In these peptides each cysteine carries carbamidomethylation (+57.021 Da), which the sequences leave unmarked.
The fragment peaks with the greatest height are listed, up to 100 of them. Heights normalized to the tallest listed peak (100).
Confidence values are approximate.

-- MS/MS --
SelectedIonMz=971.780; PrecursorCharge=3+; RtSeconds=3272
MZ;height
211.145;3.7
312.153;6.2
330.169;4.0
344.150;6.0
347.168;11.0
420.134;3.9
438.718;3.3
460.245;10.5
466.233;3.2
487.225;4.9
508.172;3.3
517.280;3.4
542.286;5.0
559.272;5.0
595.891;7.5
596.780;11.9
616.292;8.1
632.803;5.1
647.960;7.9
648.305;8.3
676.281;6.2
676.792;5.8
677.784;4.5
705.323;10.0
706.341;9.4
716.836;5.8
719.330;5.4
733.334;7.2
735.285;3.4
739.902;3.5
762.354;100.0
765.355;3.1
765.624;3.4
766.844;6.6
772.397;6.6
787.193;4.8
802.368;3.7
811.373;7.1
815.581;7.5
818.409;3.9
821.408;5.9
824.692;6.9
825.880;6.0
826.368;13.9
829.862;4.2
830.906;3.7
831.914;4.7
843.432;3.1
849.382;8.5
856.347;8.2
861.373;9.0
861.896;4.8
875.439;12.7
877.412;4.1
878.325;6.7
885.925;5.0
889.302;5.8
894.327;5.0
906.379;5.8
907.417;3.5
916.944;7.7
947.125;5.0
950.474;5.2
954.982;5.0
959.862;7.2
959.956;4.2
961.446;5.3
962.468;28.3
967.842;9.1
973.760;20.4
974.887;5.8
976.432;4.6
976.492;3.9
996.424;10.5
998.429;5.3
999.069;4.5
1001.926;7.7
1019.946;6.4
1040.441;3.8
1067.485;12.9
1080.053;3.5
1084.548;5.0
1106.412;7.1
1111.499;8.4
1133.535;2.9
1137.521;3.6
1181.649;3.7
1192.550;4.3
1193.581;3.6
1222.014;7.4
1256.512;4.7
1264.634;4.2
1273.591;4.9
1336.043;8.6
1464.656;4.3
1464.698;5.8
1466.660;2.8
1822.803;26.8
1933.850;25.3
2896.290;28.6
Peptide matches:
1) TPEYDELFSGDPIWATESIGGMGLDGR, 99%
Theoretical neutral mass: 2912.3175 Da | Intensity explained: 36% | Backbone bonds with an ion: 13 of 26 | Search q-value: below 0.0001 | Protein: Formate acetyltransferase 1 (pflB, P09373) | Organism: Escherichia coli | Residues whose order the peaks leave open: T1-E6, L7-F8, S9-I13, W14-A15, D25-R27
What each peak is:
y3	347.168
y4	460.245
y5	517.280
y6	648.305
y7	705.323
y8	762.354
y9	875.439
y10	962.468
y12	1192.550
y12++	596.780
y19++	959.956
b6	735.285
b13	1464.656
b16	1822.803
y14-NH3++	716.836
y16-H2O++	821.408
y18-H2O++	907.417
b17-H2O	1933.850

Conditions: Species listed for the study: Saccharomyces cerevisiae and Escherichia coli str. K-12 substr. W3110. The sample: extract: newly synthesised protein eluate (amino acid-blocked streptavidin beads). The peptides result from digestion with trypsin. Spectra from Bruker Daltonics timsTOF series.